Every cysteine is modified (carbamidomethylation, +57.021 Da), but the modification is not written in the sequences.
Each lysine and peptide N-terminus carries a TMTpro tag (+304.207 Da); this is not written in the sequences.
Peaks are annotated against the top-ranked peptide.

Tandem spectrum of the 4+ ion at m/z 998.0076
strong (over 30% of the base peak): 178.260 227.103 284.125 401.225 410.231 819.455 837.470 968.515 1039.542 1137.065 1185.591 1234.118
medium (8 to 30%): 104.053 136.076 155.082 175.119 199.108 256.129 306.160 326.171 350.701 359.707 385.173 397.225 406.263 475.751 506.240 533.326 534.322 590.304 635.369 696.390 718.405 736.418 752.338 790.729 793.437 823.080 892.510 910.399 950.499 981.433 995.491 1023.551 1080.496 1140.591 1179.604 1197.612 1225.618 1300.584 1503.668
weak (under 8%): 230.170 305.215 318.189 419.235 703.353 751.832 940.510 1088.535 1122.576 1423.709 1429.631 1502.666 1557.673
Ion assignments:
104.053  imm M
136.076  imm Y
155.082  internal-GP
175.119  y1
199.108  internal-PE-CO
227.103  internal-PE
256.129  internal-TGP
284.125  internal-GPE
305.215  cleaved tag
306.160  y2
326.171  internal-PEV
385.173  internal-TGPE
406.263  b1
506.240  y4
534.322  b2
635.369  b3
718.405  b4-H2O
736.418  b4
790.729  y18 3+
819.455  b5-H2O
823.080  y19 3+
837.470  b5
910.399  y8
940.510  a6
950.499  b6-H2O
968.515  b6
981.433  y9
995.491  y15 2+
1039.542  b7
1080.496  y10
1088.535  y16 2+
1122.576  b8-H2O
1137.065  y17 2+
1140.591  b8
1179.604  b9-H2O
1185.591  y18 2+
1197.612  b9
1234.118  y19 2+
1300.584  y12
1423.709  b11
1429.631  y13
Call: TQTTTMATGPEVPPPWKQEGYVASSTEAEMR (prob. 99%)
Modified residues: only the fixed ones
Formula: C161[13C]14H276N40[15N]4O57S2
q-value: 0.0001
Observed mass: 3988.001 Da
Order not shown by the fragments: P10-E11, K17-Q18, G20-Y21, S24-E27, A28-E29

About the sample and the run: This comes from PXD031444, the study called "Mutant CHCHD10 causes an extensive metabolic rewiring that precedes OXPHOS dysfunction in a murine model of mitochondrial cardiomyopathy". The biological source of the sample is Mus musculus. Sample conditions: material: heart. Protein digestion was performed with trypsin. Instrument and fragmentation method: Orbitrap Fusion Lumos, HCD.